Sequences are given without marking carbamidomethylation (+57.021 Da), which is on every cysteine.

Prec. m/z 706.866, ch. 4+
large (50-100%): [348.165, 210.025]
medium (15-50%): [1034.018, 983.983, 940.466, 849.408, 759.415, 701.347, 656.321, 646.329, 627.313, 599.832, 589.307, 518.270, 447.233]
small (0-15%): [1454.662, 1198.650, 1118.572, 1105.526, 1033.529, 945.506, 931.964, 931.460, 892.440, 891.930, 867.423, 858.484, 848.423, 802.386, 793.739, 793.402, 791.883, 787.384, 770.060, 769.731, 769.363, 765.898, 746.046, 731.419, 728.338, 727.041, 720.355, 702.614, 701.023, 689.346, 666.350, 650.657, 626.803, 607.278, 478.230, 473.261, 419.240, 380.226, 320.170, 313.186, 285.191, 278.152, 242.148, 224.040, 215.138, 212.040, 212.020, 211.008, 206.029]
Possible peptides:
1. LN[Ammonia-loss]HVAAGLVSPSLKSDTSSKEIEEAMK - 70%
Precursor neutral mass: 2823.435 Da
Fragment ions:
VAA internal 242.148
y2 278.152
AAGL internal 313.186
a3 320.170
b3 348.165
a4 419.240
b4 447.233
b10++ 473.261
y4 478.230
b5 518.270
b6 589.307
y5 607.278
y11++ 626.803
y17+++ 627.313
b7 646.329
y18+++ 656.321
y19+++ 689.346
precursor-NH3++++ 702.614
y6 720.355
y20+++ 727.041
a8 731.419
y21+++ 746.046
b8 759.415
y22+++ 769.731
y22+++ M+1 770.060
y14++ 791.883
y23+++ 793.402
y23+++ M+1 793.739
y15++ 848.423
y7 849.408
b9 858.484
y16++ 891.930
y17-H2O++ 931.460
y17-NH3++ 931.964
y17++ 940.466
b10 945.506
y18++ 983.983
y19++ 1033.529
y21++ 1118.572
y13 1454.662

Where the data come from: The study covers Homo sapiens and Mus musculus. Protease: trypsin. The measurements were made on Q Exactive.